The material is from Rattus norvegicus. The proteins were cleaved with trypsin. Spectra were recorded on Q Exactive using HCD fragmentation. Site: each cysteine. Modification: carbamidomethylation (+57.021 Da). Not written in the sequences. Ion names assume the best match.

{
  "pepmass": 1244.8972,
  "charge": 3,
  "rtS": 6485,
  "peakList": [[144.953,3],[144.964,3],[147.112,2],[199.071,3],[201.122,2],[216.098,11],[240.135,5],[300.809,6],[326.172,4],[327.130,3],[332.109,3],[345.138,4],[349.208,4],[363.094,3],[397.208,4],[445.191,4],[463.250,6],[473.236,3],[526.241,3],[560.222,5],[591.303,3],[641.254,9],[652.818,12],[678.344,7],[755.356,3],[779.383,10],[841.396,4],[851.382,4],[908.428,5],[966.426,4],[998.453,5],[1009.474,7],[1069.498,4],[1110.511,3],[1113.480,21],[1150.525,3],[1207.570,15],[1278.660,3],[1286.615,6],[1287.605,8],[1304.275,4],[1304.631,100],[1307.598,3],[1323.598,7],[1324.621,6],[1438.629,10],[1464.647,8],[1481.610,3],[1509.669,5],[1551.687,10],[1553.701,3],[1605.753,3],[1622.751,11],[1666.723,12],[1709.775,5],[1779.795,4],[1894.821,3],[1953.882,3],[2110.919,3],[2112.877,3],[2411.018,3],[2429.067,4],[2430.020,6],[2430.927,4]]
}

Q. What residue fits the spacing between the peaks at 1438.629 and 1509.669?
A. The residue matching the gap of 71.040 is alanine (A), residue mass 71.037.

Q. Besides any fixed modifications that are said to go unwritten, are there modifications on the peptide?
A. None.

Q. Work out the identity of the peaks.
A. 1304.631 y12, 1113.480 b10, 1207.570 y11, 652.818 y12²⁺, 1666.723 y15, 1622.751 b15, 216.098 b2, 1551.687 y14, 779.383 y7, 1438.629 b13, 641.254 internal-PGQDQD, 1464.647 y13, 1287.605 y12-NH3, 678.344 y6, 1009.474 y9, 1323.598 b12, 1286.615 y12-H2O, 463.250 y4, 1709.775 b16, 1509.669 b14, 998.453 b9, 908.428 y8, 445.191 internal-LSED, 349.208 y3, 1779.795 y16, 397.208 internal-PIDA, 2429.067 b22, 326.172 internal-DPI, 345.138 b3, 2411.018 b22-H2O, 332.109 internal-SED, 1110.511 y10, 1894.821 y17, 591.303 y5, 2110.919 y19, 199.071 b2-NH3, 1553.701 y28²⁺, 1953.882 b18, 327.130 b3-H2O, 1605.753 b15-NH3, 755.356 b7, 473.236 b4, 363.094 internal-DSC, 201.122 internal-LS, 147.112 y1

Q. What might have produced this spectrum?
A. NTEKPGQDQDPIDALSEDLDSCPPTTETSQNTTK
Est. probability: 99%
Runners-up: none in contention